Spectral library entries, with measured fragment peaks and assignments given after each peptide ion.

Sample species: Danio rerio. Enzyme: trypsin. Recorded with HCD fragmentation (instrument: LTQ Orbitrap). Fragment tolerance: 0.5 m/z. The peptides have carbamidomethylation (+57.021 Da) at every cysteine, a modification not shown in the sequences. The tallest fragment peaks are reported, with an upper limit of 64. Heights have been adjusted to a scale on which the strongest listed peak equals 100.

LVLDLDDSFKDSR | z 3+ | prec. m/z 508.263
(128.15;12.90)
(129.19;6.46)
(136.17;8.20)
(183.08;8.70)
(185.15;88.09) "a2"
(186.13;8.03)
(201.10;35.69)
(213.22;26.64) "b2"
(223.14;10.32)
(229.14;23.07)
(262.14;54.25) "y2"
(285.08;9.03)
(302.65;3.53)
(334.15;3.47)
(344.16;5.85)
(370.29;6.01) "y6++"
(377.18;8.25) "y3"
(385.19;4.36)
(427.58;7.86)
(428.39;9.19)
(485.28;19.38) "y8++"
(488.30;6.13) "y4-NH3"
(490.30;11.27)
(499.29;8.17)
(505.23;6.25) "y4"
(541.90;43.24) "y9++"
(575.35;5.53)
(587.61;5.16)
(599.46;52.29) "y10++"
(600.58;6.60)
(618.40;7.64)
(647.04;5.58)
(652.40;5.87) "y5"
(655.94;100.00) "y11++"
(656.80;6.09)
(705.57;21.51) "y12++"
(739.36;19.31) "y6"
(764.42;8.81)
(765.39;7.31)
(786.33;9.52)
(787.38;10.05)
(821.36;5.57)
(829.59;2.80)
(854.42;15.71) "y7"
(855.34;5.68) "y7 isotope"
(859.47;3.21)
(860.54;3.47)
(936.31;5.29)
(937.42;3.36)
(951.38;2.84) "y8-H2O"
(952.46;4.44) "y8-NH3"
(969.48;18.58) "y8"
(970.34;7.93) "y8 isotope"
(1031.73;1.92)
(1049.39;16.89)
(1050.47;8.81)
(1082.60;7.40) "y9"
(1083.60;7.50)
(1148.48;2.42)
(1149.45;2.10)
(1180.58;1.41)
(1197.53;7.92) "y10"
(1198.60;4.52) "y10 isotope"
(1207.64;1.60)
Probability: 0.99